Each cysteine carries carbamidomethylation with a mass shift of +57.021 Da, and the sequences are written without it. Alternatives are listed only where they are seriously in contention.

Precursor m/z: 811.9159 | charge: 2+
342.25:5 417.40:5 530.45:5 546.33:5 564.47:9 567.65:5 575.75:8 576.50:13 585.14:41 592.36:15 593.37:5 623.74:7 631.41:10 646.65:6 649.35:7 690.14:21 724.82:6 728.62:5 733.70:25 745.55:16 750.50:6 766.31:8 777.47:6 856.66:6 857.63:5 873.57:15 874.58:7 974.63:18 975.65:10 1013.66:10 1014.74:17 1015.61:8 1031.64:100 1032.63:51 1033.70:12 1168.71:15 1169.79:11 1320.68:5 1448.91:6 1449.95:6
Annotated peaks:
417.40 → y3+ +NKR
530.45 → y4+ +I
745.55 → y6+ +NT
873.57 → y7+ +Q
974.63 → y8+ +T
1031.64 → y9+ +G
1168.71 → y10+ +H
585.14 → y10++
690.14 → y12++ +PL
733.70 → y13++ +S
342.25 → b3+ +[+27.9949]-ESP
592.36 → b5+ +LH
649.35 → b6+ +G
750.50 → b7+ +T
1320.68 → b12+
728.62 → y6-NH3+
856.66 → y7-NH3+
1013.66 → y9-H2O+
564.47 → a5+
631.41 → b6-H2O+ or y5+
593.37 → b5+ iso1
874.58 → y7+ iso1
975.65 → y8+ iso1
1032.63 → y9+ iso1
1169.79 → y10+ iso1
Peptide: [+27.9949]-ESPLHGTQNTINKR
Estimated confidence: probable
Modifications: formylation on the N-terminus; Molecular formula: C67H111N23O24; Mass error: +0.0 ppm; Matched intensity: 78%; Bonds covered: 11 of 13; From protein: Avidin (AVD, P02701); Species: Gallus gallus; Neutral mass: 1621.817 Da; Order not fixed by the main ion series: N9-T10, K13-R14

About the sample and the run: Material from Homo sapiens was analysed. Experimental condition: strain: MDA-MB-231; material: cells; extract: avidin pulldown of biotinylated proteins. Enzyme used for proteolysis: trypsin. What were the spectra measured on? LTQ Orbitrap Velos. Fragment m/z values are accurate only to about 0.5.